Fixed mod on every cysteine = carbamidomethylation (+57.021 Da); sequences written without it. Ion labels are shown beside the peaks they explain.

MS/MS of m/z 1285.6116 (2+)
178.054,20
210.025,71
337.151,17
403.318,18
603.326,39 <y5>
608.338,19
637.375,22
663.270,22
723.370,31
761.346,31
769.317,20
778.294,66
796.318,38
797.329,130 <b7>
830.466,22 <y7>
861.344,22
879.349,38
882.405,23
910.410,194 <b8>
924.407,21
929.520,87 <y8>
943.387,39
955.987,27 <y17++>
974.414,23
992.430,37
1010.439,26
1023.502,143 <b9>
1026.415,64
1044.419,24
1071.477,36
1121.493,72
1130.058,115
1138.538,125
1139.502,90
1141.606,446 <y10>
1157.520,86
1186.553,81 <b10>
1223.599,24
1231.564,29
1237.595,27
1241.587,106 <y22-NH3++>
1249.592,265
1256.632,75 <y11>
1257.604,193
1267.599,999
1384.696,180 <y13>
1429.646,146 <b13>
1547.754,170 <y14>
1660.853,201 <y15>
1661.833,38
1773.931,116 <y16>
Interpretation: AQEEMAHLLYGADPDVVQPMTVR - 0.90
Modified residues: none
Formula: C111H176N30O36S2
Calculated monoisotopic mass: 2569.2305 Da
Mass error: -8.5 ppm
Share of listed intensity explained: 44%
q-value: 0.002
Precursor neutral mass: 2569.209 Da

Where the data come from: Derived from Arabidopsis thaliana. Co-immunoprecipitation proteomics in Arabidopsis flower buds to identify partners of the cytosolic RNA exosome. GFP-tagged RST1, RIPR, RRP41, RRP45B/CER7 and RRP45A were used as baits, compared with control IPs (wild type or free GFP with anti-GFP antibodies, and anti-HA IPs). The sample: strain: Col-0; material: flower buds. Protease used: trypsin. Analysis was carried out on Q Exactive.